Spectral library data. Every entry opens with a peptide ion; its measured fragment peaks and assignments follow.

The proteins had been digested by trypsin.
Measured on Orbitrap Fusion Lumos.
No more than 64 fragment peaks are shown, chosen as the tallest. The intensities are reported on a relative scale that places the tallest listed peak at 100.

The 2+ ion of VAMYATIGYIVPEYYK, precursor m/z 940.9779
1462.788 <6.3>
1416.750 <5.3> = y12
1345.711 <8.5> = y11
1340.641 <3.5>
1244.653 <12.3> = y10
1225.608 <4.4>
1224.606 <4.0>
1137.587 <4.3>
1131.578 <26.1> = y9
1074.568 <5.4> = y8
916.522 <4.9>
911.491 <7.3> = y7
812.427 <5.4>
798.407 <23.1> = y6
789.419 <4.0>
732.387 <4.6> = b7-H2O
699.336 <100.0> = y5
690.358 <4.4>
674.404 <4.8>
661.338 <4.0>
621.337 <9.7>
619.290 <10.3> = b6-H2O
602.281 <6.1> = y4
555.289 <4.5>
553.230 <5.9> = internal-PEYY
536.255 <8.1> = b5
525.236 <9.2>
520.226 <4.1>
474.291 <5.2>
473.241 <18.2> = y3
472.256 <5.5>
465.220 <4.5> = b4
449.186 <8.6>
437.182 <5.2>
428.217 <4.3>
390.167 <25.2> = internal-PEY
375.224 <5.6>
366.149 <18.5> = internal-AMY
334.177 <12.5> = internal-IGY
318.148 <12.8>
313.189 <5.6>
310.177 <12.4> = y2
302.150 <7.2> = b3
295.112 <6.5> = internal-MY
276.167 <5.4>
267.117 <5.2> = internal-MY-CO
262.141 <5.1>
254.150 <4.7>
227.103 <16.4> = internal-PE
219.080 <6.5>
215.140 <5.1> = internal-TI
214.119 <22.2>
213.158 <4.1> = internal-IV
201.124 <4.0>
197.129 <5.9> = internal-VP
186.124 <32.5>
185.164 <4.5> = internal-IV-CO
183.149 <3.6>
178.281 <4.4>
175.119 <6.5>
171.113 <6.8> = b2
169.134 <4.3> = internal-VP-CO
169.098 <4.3>
159.092 <4.0>
Probability correct: 99%